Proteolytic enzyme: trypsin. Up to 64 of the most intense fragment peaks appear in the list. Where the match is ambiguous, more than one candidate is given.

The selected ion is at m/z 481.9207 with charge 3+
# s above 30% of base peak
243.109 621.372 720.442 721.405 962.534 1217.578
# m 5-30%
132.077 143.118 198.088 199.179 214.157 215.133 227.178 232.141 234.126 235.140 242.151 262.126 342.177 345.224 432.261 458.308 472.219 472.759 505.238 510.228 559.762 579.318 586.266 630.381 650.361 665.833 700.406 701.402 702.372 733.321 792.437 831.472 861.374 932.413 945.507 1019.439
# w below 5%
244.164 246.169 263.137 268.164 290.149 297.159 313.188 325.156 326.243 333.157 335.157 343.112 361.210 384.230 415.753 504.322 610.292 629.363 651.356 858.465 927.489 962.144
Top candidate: LLVVSAQFNHC[+57.0215]R
How sure: 99%
PTMs: carbamidomethylation on C11
Elemental formula: C63H102N20O17S
Matched intensity: 20%
Backbone bonds with an ion: 7 of 11
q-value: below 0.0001
Precursor neutral mass: 1442.740 Da
Order not shown by the fragments: F8-R12
Fragment matches: 199.179 [a2], 227.178 [b2], 326.243 [b3], 510.228 [y8^2], 559.762 [y9^2], 665.833 [y11^2], 733.321 [y5], 861.374 [y6], 932.413 [y7], 1019.439 [y8], 1217.578 [y10]